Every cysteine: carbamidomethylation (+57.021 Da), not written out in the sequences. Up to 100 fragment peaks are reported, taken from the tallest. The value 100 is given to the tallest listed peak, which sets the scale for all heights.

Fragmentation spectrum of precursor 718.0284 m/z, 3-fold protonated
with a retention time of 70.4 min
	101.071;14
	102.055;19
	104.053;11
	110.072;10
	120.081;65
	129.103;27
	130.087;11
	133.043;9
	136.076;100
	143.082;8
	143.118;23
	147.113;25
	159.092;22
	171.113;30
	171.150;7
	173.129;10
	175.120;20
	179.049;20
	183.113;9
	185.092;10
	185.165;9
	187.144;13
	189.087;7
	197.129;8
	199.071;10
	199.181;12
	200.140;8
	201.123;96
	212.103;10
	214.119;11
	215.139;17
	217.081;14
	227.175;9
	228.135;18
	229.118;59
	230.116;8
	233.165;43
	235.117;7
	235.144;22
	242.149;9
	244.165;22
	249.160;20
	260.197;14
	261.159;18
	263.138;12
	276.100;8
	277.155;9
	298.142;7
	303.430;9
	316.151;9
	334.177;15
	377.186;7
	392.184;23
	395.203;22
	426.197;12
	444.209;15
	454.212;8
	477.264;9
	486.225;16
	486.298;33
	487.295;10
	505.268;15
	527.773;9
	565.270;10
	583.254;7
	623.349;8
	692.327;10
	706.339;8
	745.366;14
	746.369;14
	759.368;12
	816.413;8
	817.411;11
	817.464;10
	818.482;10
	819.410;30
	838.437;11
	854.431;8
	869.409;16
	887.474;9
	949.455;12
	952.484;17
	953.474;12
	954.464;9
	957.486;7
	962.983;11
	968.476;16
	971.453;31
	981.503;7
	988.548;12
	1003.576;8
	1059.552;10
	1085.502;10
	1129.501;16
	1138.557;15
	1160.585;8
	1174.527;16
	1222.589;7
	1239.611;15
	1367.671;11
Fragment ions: 101.071 [immonium Q] | 102.055 [immonium E] | 110.072 [immonium H] | 129.103 [y1-H2O+] | 130.087 [y1-NH3+] | 147.113 [y1+] | 159.092 [immonium W] | 201.123 [a2+] | 228.135 [int. GGL] | 229.118 [b2+] | 260.197 [y2+] | 298.142 [b3-H2O+] | 316.151 [b3+] | 486.298 [y4+] | 623.349 [y5+] | 817.411 [y14-NH3++] | 838.437 [y7+] | 952.484 [y8+] | 953.474 [y17-H2O++] | 1138.557 [y9+] | 1222.589 [y10-NH3+] | 1239.611 [y10+] | 1367.671 [y11+]
Leading candidate: VESEGGLIQTWNSQHPELK
Confidence in the match: almost certain, 99%
Modifications: none; Formula: C94H146N26O32; Mass error: +1.7 ppm; Cleavages seen: 11 of 18; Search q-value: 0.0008; Precursor neutral mass: 2151.063 Da

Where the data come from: The digest was prepared with trypsin. How were the ions fragmented? By HCD.